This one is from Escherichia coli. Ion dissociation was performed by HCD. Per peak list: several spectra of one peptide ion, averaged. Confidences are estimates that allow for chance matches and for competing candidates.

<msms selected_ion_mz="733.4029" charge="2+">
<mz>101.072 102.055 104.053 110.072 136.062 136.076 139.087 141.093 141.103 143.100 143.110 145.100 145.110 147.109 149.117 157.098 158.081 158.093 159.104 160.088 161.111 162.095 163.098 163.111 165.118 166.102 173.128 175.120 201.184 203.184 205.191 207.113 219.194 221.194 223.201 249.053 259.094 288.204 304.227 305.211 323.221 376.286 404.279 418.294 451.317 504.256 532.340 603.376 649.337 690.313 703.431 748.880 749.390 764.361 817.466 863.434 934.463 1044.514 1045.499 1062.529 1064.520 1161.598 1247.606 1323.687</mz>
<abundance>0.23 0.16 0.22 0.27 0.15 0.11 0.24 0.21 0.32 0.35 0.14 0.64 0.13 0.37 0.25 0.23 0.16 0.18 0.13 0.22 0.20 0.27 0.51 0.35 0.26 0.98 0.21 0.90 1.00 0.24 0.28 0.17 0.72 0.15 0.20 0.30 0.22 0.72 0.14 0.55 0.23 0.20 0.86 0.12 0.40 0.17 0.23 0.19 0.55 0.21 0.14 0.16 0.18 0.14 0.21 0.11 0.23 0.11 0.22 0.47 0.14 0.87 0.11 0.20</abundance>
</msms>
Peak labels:
175.120,y1 +R
288.204,y2 +L
649.337,y5 +MTE
764.361,y6 +D
863.434,y7 +V
934.463,y8 +A
1062.529,y9 +Q
404.279,b1 +(+304.21)-V
532.340,b2 +Q
603.376,b3 +A
817.466,b5 +VD
158.093,y1-NH3
1044.514,y9-H2O
1045.499,y9-NH3
1161.598,b8-NH3
376.286,a1
101.072,imm(Q)
102.055,imm(E)
104.053,imm(M)
305.211,whole tag
Likeliest peptide: (+304.21)-VQAVDMTELR, almost certain, 99%
Modifications: an iTRAQ 8-plex tag on the N-terminus | Molecular formula: C55[13C]7H108N17[15N]O20S | Calculated mass: 1464.7913 Da | Intensity explained: 38% | Cleavages seen: 7 of 9 | Source protein: L-fucose isomerase (fucI, P69922) | Residues whose order the peaks leave open: M6-E8